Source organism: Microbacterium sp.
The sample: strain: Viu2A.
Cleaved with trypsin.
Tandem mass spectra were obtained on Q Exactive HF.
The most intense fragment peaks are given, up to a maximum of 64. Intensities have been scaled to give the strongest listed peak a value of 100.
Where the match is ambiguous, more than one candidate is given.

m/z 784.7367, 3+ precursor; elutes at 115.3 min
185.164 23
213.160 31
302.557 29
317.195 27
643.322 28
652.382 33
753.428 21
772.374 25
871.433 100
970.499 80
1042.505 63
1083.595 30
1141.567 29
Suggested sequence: RAEVPVTC(cam)EVQLVVEYYAAR - firm, 99%
Modified residues: carbamidomethylation on C8; Molecular formula: C104H166N28O32S; Error: -2.6 ppm; Intensity explained: 94%; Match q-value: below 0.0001; Protein match: 30S ribosomal protein S4 (rpsD, A0ACD4BAF8); Measured neutral mass: 2351.188 Da; Residues whose order the peaks leave open: R1-V6, C8-E9, A18-R20
Interpreted peaks:
185.164 23 internal-LV-CO
213.160 31 internal-LV
302.557 29 ?
317.195 27 y3
643.322 28 y5
652.382 33 b6
753.428 21 b7
772.374 25 y6
871.433 100 y7
970.499 80 y8
1042.505 63 b9
1083.595 30 y9
1141.567 29 b10